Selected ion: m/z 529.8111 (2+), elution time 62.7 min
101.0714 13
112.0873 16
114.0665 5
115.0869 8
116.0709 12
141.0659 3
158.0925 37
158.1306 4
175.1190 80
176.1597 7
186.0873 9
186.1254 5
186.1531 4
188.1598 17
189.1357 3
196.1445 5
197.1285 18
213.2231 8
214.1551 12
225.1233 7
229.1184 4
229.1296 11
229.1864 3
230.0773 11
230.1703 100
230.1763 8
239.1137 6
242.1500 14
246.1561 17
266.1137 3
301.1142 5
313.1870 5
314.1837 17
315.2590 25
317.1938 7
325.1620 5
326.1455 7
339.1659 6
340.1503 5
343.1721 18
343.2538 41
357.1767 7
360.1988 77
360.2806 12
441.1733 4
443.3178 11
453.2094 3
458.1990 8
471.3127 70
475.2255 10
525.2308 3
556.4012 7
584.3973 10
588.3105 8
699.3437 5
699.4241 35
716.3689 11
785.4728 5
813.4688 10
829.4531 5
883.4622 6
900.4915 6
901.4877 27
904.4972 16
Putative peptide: (tmt)-LQLDNAR - 0.75 / none of these - 0.25
Assigned peaks:
Q immonium 101.0714
R-NH3 immonium 112.0873
y1-NH3+ 158.0925
y1+ 175.1190
internal NA 186.0873
internal QL-CO 214.1551
internal LD 229.1184
y2-NH3+ 229.1296
internal DN 230.0773
cleaved tag 230.1703
internal QL 242.1500
y2+ 246.1561
internal DNA 301.1142
a1+ 315.2590
y3-NH3+ 343.1721
b1+ 343.2538
internal QLD 357.1767
y3+ 360.1988
a2+ 443.3178
y4-NH3+ 458.1990
b2+ 471.3127
y4+ 475.2255
a3+ 556.4012
b3+ 584.3973
y5+ 588.3105
y6-NH3+ 699.3437
b4+ 699.4241
y6+ 716.3689
a5+ 785.4728
b5+ 813.4688

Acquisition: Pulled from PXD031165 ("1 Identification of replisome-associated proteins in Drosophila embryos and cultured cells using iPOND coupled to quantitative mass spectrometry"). Species of origin: Drosophila melanogaster. The peptides result from digestion with trypsin. The method of fragmentation was HCD.